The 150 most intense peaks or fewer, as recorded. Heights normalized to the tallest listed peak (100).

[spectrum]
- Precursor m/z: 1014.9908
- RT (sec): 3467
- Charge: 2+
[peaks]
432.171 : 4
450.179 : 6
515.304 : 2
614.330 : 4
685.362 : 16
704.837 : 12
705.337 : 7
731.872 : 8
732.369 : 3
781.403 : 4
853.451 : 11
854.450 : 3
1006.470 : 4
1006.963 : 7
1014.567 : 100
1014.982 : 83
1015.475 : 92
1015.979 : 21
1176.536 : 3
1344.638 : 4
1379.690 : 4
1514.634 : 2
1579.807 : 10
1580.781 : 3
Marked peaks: y4-H2O at 432.171, y4 at 450.179, b6 at 614.330, b7 at 685.362, b16-H2O^2+ at 731.872, b16-H2O^2+ iso1 at 732.369, b17-H2O^2+ at 781.403, b9 at 853.451, b9 iso1 at 854.450, y12 at 1176.536, y14 at 1344.638, b15 at 1379.690, b17 at 1579.807
Peptide call: SKAQAQAPAPAADTATVQSTD
Match confidence: strong
Modifications: none
Formula: C83H137N25O34
Monoisotopic mass: 2027.9760 Da
Share of listed intensity explained: 19%
Protein match: ProQ/FinO domain-containing protein (PP_2182, Q88KV7)
Position in protein: 151-171
Species: Pseudomonas putida

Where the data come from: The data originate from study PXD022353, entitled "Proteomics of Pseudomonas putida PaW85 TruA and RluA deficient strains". The sample is from Pseudomonas putida KT2440. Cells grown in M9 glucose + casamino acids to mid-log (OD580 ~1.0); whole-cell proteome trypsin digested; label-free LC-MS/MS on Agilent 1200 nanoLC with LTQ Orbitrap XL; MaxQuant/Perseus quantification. Sample details: strain: PaW85 (KT2440 isogenic); material: whole cells; genotype: truA deletion; medium: M9 glucose + casamino acids; time: mid-log phase. Protease for the digest: trypsin. The experiment used LTQ Orbitrap XL as its mass spectrometer.